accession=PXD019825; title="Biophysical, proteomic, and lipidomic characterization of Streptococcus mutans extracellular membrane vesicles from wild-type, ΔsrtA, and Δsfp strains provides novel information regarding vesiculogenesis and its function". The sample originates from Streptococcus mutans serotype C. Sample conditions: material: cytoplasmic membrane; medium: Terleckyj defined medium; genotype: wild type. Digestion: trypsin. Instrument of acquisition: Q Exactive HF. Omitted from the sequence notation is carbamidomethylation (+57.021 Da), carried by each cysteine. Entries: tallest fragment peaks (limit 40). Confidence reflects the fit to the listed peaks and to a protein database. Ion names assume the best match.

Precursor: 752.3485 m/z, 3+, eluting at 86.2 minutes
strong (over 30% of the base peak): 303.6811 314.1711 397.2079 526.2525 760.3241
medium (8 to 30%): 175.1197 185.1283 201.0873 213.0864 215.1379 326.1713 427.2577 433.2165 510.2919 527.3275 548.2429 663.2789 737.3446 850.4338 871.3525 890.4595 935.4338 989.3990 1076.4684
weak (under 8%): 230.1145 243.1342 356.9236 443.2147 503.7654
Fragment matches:
ion	m/z
y1	175.1197
y4	433.2165
y5	548.2429
y6	663.2789
y7	760.3241
y10	1076.4684
y8-NH3	871.3525
Candidate peptides:
#1 SAYNSLDLAIMSTQPDDNGSR [0.90]
Mods: none; Monoisotopic mass: 2254.0172 Da; Precursor error: +2.9 ppm; Explained intensity: 32%; Bonds covered: 6 of 20; Measured neutral mass: 2254.024 Da; Residues the ladder does not order: S1-M11, S12-Q14, N18-S20